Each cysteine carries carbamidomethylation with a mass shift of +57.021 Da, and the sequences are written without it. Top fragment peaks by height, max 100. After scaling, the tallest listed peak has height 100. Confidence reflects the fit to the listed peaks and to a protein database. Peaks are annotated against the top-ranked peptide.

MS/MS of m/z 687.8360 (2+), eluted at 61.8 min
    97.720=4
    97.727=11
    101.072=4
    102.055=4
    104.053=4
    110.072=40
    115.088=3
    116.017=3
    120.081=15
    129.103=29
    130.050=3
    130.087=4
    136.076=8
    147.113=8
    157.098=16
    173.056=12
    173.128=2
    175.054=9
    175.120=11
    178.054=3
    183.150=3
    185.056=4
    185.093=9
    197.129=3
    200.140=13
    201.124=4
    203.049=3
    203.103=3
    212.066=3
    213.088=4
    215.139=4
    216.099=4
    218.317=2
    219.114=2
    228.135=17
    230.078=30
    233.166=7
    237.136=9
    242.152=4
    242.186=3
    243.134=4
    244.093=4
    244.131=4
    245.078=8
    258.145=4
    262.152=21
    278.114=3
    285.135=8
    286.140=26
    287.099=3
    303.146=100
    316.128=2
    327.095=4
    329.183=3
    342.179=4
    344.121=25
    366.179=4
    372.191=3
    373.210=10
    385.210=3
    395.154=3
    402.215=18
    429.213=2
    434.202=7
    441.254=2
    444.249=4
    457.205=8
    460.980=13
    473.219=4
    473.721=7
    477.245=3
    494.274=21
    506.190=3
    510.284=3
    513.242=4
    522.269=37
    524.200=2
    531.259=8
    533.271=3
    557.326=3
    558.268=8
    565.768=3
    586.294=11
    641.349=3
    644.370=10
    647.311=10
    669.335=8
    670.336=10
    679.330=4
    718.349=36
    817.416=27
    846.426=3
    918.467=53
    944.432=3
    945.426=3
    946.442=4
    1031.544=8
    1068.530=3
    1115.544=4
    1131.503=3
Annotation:
175.120,y1
262.152,y2
434.202,y4
533.271,y5
647.311,y6
718.349,y7
817.416,y8
918.467,y9
1031.544,y10
230.078,b2
344.121,b3
457.205,b4
212.066,b2-H2O
327.095,b3-NH3
316.128,a3
429.213,a4
679.330,precursor-NH3^2+
329.183,NLT internal
342.179,NNL internal
Possible identities:
- DNNLTVANVGDSR [confident, 99%]
Modifications: none
Formula: C54H91N19O23
Calculated monoisotopic mass: 1373.6535 Da
Intensity explained: 28%
Backbone bonds with an ion: 10 of 12
Taxon: Nematostella vectensis
Neutral mass: 1373.657 Da
Order not fixed by the main ion series: D1-N2, G10-D11

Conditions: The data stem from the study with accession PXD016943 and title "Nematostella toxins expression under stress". Organism: Nematostella vectensis. Digestion enzyme: trypsin. Instrument = Q Exactive; fragmentation = HCD.